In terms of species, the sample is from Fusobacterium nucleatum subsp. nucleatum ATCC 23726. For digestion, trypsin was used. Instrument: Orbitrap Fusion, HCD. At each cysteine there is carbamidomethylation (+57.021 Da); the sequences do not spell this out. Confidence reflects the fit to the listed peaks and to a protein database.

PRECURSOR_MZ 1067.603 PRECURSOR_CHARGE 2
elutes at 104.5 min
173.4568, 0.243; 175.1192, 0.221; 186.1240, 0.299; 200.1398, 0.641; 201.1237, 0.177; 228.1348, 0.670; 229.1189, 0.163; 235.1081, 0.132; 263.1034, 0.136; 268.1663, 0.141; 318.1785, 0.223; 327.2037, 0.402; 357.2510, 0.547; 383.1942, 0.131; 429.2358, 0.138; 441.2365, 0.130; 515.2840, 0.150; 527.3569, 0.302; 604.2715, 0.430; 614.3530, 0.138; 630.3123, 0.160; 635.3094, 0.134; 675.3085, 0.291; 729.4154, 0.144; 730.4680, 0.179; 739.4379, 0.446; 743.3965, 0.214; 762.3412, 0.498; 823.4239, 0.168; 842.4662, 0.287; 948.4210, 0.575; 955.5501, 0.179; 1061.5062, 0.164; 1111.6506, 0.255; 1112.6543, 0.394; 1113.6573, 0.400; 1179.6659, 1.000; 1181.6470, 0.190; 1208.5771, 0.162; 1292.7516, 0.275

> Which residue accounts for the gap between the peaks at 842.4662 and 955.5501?
Peak-to-peak difference 113.0839; matches leucine or isoleucine (L/I), residue mass 113.0841.

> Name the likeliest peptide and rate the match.
VEGKTDLVIPELTPDGLPLK (near certain, 99%)

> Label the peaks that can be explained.
201.12 a2 | 229.12 b2 | 268.17 internal-GLP | 357.25 y3 | 383.19 internal-PDGL | 429.24 internal-TDLV | 441.24 internal-PELT | 515.28 b5 | 527.36 y5 | 630.31 b6 | 739.44 y7 | 743.40 b7 | 842.47 b8 | 955.55 b9 | 1179.67 y11 | 1181.65 b11 | 1292.75 y12
Further peaks fit a co-eluting peptide: NLVQNEGGLFIWSAGNDGNK (2+), giving 228.13 b2 | 318.18 y3 | 327.20 b3 | 604.27 y6 | 675.31 y7 | 762.34 y8 | 948.42 y9 | 1061.51 y10 | 1208.58 y11